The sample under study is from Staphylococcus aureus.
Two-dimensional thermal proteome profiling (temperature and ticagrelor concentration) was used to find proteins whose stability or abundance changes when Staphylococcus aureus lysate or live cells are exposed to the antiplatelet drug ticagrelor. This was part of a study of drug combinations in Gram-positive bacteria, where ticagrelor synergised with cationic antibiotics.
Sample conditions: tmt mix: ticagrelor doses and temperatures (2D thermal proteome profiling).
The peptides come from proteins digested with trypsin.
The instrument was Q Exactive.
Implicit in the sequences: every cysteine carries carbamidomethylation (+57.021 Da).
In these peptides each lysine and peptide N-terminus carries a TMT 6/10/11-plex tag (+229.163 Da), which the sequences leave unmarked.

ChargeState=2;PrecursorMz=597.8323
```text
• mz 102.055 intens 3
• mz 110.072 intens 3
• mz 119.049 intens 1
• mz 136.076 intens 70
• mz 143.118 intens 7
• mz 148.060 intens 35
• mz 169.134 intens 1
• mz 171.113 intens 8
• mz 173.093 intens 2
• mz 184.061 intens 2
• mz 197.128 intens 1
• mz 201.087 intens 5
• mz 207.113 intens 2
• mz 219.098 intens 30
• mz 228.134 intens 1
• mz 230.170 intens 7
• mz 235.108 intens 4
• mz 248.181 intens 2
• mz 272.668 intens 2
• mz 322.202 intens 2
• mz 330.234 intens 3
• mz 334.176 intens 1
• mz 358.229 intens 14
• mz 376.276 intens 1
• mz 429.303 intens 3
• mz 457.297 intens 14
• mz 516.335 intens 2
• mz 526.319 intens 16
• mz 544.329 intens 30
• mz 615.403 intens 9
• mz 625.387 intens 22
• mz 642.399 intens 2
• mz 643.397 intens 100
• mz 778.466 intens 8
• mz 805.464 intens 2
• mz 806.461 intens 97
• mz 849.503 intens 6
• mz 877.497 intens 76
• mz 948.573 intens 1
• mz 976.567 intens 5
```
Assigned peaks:
| m/z | ion |
|---|---|
| 102.055 | E immonium |
| 136.076 | Y immonium |
| 143.118 | internal AV-CO |
| 148.060 | y1 |
| 171.113 | internal AV |
| 201.087 | y2-H2O |
| 207.113 | internal YA-CO |
| 219.098 | y2 |
| 230.170 | intact tag |
| 235.108 | internal YA |
| 330.234 | a1 |
| 334.176 | internal VYA |
| 358.229 | b1 |
| 429.303 | a2 |
| 457.297 | b2 |
| 516.335 | a3 |
| 526.319 | b3-H2O |
| 544.329 | b3 |
| 615.403 | a4 |
| 625.387 | b4-H2O |
| 643.397 | b4 |
| 778.466 | a5 |
| 806.461 | b5 |
| 849.503 | a6 |
| 877.497 | b6 |
| 948.573 | a7 |
| 976.567 | b7 |
Top candidate: QVSVYAVAE - very strong, 99%
PTMs: only the fixed ones
Share of listed intensity explained: 96%
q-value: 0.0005
Protein's organism: Staphylococcus aureus
Precursor neutral mass: 1193.650 Da